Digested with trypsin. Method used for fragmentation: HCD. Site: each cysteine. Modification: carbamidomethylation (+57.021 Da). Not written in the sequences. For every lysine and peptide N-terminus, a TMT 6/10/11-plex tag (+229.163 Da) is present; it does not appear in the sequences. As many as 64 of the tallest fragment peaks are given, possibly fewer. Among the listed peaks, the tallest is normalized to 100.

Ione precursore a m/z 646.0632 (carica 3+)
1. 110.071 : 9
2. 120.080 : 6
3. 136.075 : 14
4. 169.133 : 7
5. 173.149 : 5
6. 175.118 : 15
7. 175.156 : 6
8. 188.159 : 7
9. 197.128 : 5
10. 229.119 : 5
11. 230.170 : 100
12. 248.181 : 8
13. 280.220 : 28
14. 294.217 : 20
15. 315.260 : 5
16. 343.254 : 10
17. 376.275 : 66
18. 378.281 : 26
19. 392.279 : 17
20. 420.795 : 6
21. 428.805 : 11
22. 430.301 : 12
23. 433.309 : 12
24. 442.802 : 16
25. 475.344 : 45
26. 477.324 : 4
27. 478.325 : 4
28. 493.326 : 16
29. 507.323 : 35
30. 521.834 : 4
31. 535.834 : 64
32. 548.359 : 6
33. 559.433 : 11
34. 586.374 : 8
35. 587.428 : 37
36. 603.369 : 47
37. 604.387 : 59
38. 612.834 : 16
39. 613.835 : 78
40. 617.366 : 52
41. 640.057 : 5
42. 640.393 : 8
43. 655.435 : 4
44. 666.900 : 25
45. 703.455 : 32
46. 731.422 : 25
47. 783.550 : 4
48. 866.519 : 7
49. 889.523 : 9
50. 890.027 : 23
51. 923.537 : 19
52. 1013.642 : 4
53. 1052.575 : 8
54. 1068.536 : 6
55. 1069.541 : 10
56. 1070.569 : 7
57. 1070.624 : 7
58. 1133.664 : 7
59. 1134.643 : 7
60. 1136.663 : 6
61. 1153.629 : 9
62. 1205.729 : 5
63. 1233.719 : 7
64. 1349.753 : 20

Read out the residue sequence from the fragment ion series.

The neutral mass calculated from the precursor m/z 646.0632 and charge 3+ is 1935.168 Da.

y series read C-terminus first; origin at water plus a proton (19.018):
y1 376.275: +357.257 = K(+229.16)
y2 475.344: +99.069 = V
y3 604.387: +129.043 = E
y4 703.455: +99.068 = V
y5 866.519: +163.064 = Y
y6 923.537: +57.018 = G
y7 1052.575: +129.038 = E
y8 1153.629: +101.054 = T
y10 1349.753: +196.124 = a gap, perhaps P + V
How far from the last y ion to MH+? 586.42 = K(+229.16) with the terminal +229.16

Start at 1.007 (a proton) and follow the b series from the N-terminus:
b1 587.428: +586.421 = K(+229.16) with the terminal +229.16
b3 783.550: +196.122 = a gap, perhaps P + V
b5 1013.642: +230.092 = a gap, perhaps E + T, or M + V
b7 1233.719: +220.077 = a gap, perhaps G + Y

Putting the steps together: K[196.122 Da]TEGYVEVK. This is not a full sequence.

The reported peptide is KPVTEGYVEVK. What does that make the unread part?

The gap of 196.122 is PV, calculated 196.121.
Whole peptide: calculated 1935.165 Da, measured 1935.168.

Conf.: 99%
Annotation: {"230.170": "tag ion", "376.275": "y1", "535.834": "b6²⁺", "604.387": "y3", "617.366": "b7²⁺", "475.344": "y2", "587.428": "b1", "507.323": "b5²⁺", "703.455": "y4", "666.900": "b8²⁺", "731.422": "b9²⁺", "1349.753": "y10", "294.217": "b1²⁺", "923.537": "y6", "392.279": "b3²⁺", "442.802": "b4²⁺", "136.075": "Imm-Y", "559.433": "a1", "1153.629": "y8", "1052.575": "y7", "640.393": "parent-NH3³⁺", "586.374": "y3-H2O", "866.519": "y5", "169.133": "internal-PV-CO", "1233.719": "b7", "640.057": "parent-H2O³⁺", "229.119": "internal-VE", "197.128": "internal-PV", "1205.729": "a7", "1013.642": "b5", "783.550": "b3"}